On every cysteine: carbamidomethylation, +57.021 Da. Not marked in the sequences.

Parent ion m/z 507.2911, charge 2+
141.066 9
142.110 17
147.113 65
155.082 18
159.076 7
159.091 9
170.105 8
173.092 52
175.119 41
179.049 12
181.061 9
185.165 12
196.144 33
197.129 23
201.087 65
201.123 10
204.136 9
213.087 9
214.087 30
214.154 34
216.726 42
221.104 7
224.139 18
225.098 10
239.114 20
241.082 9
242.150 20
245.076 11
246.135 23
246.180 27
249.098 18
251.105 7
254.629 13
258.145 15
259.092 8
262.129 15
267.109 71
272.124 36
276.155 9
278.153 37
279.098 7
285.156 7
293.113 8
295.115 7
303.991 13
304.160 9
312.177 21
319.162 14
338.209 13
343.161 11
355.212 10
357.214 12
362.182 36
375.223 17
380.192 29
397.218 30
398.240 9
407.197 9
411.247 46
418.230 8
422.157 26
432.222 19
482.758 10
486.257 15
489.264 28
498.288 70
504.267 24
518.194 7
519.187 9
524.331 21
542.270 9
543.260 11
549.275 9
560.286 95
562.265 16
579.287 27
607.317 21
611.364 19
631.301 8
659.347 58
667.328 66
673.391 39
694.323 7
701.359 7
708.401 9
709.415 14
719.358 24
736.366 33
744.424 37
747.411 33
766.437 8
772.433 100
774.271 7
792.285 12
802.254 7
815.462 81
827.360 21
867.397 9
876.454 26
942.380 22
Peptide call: QILVQQER
Confidence: 99%
Modifications: none; Elemental formula: C43H76N14O14; Calculated mass: 1012.5665 Da; Precursor error: +1.1 ppm; Intensity explained: 22%; Backbone bonds with an ion: 6 of 7; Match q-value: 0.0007; Protein match: Leucyl-cystinyl aminopeptidase (LNPEP, A0A3Q1MG97); Protein positions: 628-635; Species: Bos taurus; Residues whose order the peaks leave open: Q1-I2
Annotation: 175.119: y1 | 214.154: a2 | 224.139: b2-18 | 242.150: b2 | 304.160: y2 | 338.209: b3-17 | 432.222: y3 | 498.288: prec-18^2+ | 542.270: y4-18 | 543.260: y4-17 | 560.286: y4 | 659.347: y5 | 772.433: y6
Probably mixed in: AEAALAAAAEK, charge 2, m/z 508.28; its peaks: 147.113: y1 | 201.087: b2 | 272.124: b3 | 276.155: y2 | 343.161: b4 | 418.230: y4 | 489.264: y5 | 673.391: y7 | 744.424: y8 | 815.462: y9

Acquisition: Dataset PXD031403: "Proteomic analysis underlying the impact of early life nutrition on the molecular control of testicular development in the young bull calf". Origin (species): Bos taurus. Sample details: material: testes parenchyma. Proteins were subjected to digestion with trypsin. The instrument was Q Exactive, and the fragmentation method was HCD.